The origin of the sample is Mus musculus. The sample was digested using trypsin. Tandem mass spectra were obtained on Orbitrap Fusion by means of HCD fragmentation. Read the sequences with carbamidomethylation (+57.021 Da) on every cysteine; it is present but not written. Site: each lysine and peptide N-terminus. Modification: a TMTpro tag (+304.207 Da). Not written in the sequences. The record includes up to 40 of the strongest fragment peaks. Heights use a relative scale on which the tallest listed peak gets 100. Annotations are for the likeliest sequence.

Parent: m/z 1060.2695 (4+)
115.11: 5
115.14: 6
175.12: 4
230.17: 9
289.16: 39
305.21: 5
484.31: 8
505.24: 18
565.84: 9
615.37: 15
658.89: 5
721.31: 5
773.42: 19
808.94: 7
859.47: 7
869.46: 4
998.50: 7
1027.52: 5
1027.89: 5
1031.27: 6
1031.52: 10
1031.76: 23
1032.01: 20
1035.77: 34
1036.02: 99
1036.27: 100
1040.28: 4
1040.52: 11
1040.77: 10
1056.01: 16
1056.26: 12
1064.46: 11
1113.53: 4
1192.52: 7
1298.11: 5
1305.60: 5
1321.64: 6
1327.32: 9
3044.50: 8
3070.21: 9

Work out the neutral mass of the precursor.
4237.049 Da, obtained as 4 × (m/z − 1.00728).

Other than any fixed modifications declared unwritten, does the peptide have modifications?
Yes. What should be reported: phosphorylation on S12.

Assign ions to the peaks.
175.12 (y1 +R), 289.16 (y3 +GG), 505.24 (y5 +TD), 721.31 (y7 +TD), 1064.46 (y10 +SQQ), 1192.52 (y11 +Q), 1305.60 (y12 +L), 869.46 (y13²⁺ +K), 998.50 (y15²⁺ +EE), 1056.01 (y16²⁺ +D), 1113.53 (y17²⁺ +D), 484.31 (b3²⁺ +TKE), 565.84 (b4²⁺ +Y), 615.37 (b5²⁺ +V), 658.89 (b6²⁺ +S), 773.42 (b8²⁺ +ND), 808.94 (b9²⁺ +A), 859.47 (b10²⁺ +T), 1298.11 (y21-H3PO4²⁺), 1035.77 (precursor-H3PO4⁴⁺), 305.21 (whole tag), 1036.02 (precursor-H3PO4⁴⁺ M+1), 1036.27 (precursor-H3PO4⁴⁺ M+2)

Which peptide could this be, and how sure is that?
TKEYVSNDATQS(+79.97)DDEEKLQSQQTDTDGGR
How sure: fairly high, 90%
Lower-ranked matches: TKEYVSNDAT(+79.97)QSDDEEKLQSQQTDTDGGR, very low, 5%

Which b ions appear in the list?
b3, b4, b5, b6, b8, b9 and b10.